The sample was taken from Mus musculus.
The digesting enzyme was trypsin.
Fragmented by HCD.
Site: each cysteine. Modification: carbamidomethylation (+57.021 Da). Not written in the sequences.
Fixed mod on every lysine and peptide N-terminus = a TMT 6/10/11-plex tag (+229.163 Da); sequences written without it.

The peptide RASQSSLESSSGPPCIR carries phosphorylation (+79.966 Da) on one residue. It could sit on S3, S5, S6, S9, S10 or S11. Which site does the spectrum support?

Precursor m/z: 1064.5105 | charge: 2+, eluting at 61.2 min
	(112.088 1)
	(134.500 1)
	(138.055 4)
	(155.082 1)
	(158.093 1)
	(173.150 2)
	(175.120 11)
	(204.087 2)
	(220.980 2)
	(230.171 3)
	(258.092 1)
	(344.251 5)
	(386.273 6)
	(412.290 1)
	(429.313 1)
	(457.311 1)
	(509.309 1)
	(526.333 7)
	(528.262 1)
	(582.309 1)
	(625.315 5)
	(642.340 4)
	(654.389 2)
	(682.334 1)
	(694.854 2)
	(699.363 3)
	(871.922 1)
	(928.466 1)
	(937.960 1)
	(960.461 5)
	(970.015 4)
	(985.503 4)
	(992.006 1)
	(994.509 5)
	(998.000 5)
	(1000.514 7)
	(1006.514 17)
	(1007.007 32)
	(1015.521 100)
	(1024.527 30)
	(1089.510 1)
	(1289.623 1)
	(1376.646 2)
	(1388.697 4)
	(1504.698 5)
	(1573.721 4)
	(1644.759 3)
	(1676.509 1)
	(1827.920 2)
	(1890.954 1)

Answer: S3 (RAS(+79.97)QSSLESSSGPPCIR). With the modification on S3 there is a fit to y13 at 1376.646 and y14 at 1504.698; with it on S5 there is not. Fits S3, not S6: y12 at 1289.623, y13 at 1376.646 and y14 at 1504.698. Putting the modification on S3 matches y9 at 960.461, y13 at 1376.646 and y14 at 1504.698; putting it on S9 does not.

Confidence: 0.99
Explained peaks:
ion	m/z
parent-H3PO4^2	1015.521
y1	175.120
b3-H3PO4	526.333
b1	386.273
y5-NH3	625.315
y14	1504.698
y9	960.461
y15-H3PO4	1573.721
y5	642.340
b12-H3PO4	1388.697
intact tag	230.171
y6	699.363
y16-H3PO4	1644.759
y13	1376.646
b12-H3PO4^2	694.854
b4-H3PO4	654.389
y10	1089.510
int. GP	155.082
R-NH3 immonium	112.088
b16-H3PO4^2	928.466
y1-NH3	158.093
b15-H3PO4^2	871.922
y12	1289.623
b2	457.311
a2	429.313
int. PC	258.092
y4-NH3	528.262
y6-NH3	682.334